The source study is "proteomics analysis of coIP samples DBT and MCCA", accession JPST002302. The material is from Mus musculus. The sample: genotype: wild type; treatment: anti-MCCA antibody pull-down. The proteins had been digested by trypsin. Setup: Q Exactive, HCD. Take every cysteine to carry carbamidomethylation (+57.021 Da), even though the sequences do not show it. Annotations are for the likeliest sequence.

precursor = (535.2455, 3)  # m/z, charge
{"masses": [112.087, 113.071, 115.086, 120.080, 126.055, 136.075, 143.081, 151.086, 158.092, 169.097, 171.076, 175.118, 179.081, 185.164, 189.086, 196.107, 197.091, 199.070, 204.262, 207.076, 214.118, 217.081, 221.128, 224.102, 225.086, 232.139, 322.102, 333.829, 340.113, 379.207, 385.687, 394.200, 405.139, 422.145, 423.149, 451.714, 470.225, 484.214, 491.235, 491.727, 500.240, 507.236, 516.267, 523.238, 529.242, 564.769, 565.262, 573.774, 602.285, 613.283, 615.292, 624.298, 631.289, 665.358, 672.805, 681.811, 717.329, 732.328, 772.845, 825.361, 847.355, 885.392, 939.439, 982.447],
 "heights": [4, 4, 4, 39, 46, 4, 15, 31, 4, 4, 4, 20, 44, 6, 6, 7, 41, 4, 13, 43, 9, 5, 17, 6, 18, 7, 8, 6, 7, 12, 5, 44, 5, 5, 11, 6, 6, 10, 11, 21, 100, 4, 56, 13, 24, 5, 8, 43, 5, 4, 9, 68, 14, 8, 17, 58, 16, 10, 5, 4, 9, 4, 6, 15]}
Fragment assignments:
175.118: y1 +R
232.139: y2 +G
379.207: y3 +F
516.267: y4 +H
631.289: y5 +D
394.200: y6²⁺ +R
451.714: y7²⁺ +D
500.240: y8²⁺ +P
573.774: y9²⁺ +F
624.298: y10²⁺ +T
681.811: y11²⁺ +D
717.329: y12²⁺ +A
171.076: b1 +(ac)-Q
158.092: y1-NH3
613.283: y5-H2O
385.687: y6-NH3²⁺
885.392: y7-NH3
982.447: y8-NH3
491.235: y8-H2O²⁺
491.727: y8-NH3²⁺
564.769: y9-H2O²⁺
565.262: y9-NH3²⁺
615.292: y10-H2O²⁺
672.805: y11-H2O²⁺
224.102: b2-H2O
225.086: b2-NH3
340.113: b3-NH3
143.081: a1
214.118: a2
529.242: parent-H2O³⁺
189.086: internal DT-CO
199.070: internal DT-H2O
217.081: internal DT
484.214: internal PDRD
112.087: imm R-NH3
120.080: imm F
Candidate sequences:
- (ac)-QADTFPDRDHFGR - leaning, 80%